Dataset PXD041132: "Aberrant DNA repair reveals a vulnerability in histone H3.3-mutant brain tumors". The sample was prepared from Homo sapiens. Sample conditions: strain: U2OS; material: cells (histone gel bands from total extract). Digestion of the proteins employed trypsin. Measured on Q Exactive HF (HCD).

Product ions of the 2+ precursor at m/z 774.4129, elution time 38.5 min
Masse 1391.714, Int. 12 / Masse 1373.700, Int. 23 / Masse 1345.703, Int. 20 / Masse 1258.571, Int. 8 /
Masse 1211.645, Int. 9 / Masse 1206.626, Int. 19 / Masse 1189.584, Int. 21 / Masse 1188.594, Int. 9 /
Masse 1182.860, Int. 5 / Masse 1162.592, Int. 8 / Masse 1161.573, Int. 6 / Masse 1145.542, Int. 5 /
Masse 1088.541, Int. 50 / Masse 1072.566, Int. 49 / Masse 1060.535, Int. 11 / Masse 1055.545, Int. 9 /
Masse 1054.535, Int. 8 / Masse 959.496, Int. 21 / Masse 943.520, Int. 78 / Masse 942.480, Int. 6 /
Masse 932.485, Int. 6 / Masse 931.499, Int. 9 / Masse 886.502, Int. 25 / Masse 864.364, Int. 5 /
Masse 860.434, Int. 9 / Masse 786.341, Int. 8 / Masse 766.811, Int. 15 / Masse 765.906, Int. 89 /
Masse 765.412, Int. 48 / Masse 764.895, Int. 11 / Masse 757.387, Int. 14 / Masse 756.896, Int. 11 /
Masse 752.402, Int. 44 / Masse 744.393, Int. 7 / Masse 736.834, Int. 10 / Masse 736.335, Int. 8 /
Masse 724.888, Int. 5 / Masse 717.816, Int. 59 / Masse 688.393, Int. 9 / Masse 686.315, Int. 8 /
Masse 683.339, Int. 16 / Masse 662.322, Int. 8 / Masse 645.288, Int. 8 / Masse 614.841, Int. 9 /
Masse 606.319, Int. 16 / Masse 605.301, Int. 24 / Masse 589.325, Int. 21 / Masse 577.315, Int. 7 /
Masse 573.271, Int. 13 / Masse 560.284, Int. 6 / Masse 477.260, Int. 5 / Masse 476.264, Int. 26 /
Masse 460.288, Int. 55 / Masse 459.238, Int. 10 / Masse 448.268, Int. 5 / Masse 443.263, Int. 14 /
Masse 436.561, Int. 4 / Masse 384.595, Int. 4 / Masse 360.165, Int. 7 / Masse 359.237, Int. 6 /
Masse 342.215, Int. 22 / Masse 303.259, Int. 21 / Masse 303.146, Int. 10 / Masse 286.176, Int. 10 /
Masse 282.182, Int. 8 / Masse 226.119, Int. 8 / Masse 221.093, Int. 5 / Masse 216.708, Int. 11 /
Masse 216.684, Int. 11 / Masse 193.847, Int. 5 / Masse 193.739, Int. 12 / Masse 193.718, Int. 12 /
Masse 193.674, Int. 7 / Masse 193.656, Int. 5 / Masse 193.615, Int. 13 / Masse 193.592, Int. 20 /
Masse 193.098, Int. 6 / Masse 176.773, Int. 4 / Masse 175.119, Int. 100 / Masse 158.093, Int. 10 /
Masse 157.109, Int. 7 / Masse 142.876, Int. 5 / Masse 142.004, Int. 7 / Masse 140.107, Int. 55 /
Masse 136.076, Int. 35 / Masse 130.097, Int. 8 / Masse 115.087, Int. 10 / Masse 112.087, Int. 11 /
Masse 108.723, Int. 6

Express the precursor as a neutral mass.
In daltons, 1546.811, from (m/z − 1.00728) × 2.

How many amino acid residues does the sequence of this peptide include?
Number of residues: 13.

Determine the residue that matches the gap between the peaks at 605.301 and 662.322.
Subtraction gives 57.021, which matches the residue mass of glycine (G) (57.021).

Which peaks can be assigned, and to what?
y1 at 175.119, y2 at 359.237, y3 at 460.288, y4 at 589.325, y5 at 688.393, y7 at 886.502, y8 at 943.520, y9 at 1072.566, y10++ at 614.841, y11 at 1391.714, y12++ at 724.888, b4 at 476.264, b5 at 605.301, b6 at 662.322, b8 at 860.434, b9 at 959.496, b10 at 1088.541, b11 at 1189.584, b12 at 1373.700, y1-H2O at 157.109, y1-NH3 at 158.093, y2-NH3 at 342.215, y3-NH3 at 443.263, y9-H2O at 1054.535, y9-NH3 at 1055.545, y10-NH3 at 1211.645, y10-NH3++ at 606.319, b4-NH3 at 459.238, b6-NH3 at 645.288, b9-NH3 at 942.480, a4 at 448.268, a9 at 931.499, parent-H2O++ at 765.412, parent-NH3++ at 765.906, internal GY-CO at 193.098, internal GY at 221.093, internal TK[Propionyl] at 286.176, R-NH3 immonium at 112.087, Y immonium at 136.076

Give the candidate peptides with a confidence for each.
VGYREGPTVETK[Propionyl]R - 90%

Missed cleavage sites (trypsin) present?
1, C-terminal to R4.

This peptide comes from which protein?
Uncharacterized protein KIAA1143 (KIAA1143, Q96AT1), residues 25 to 37.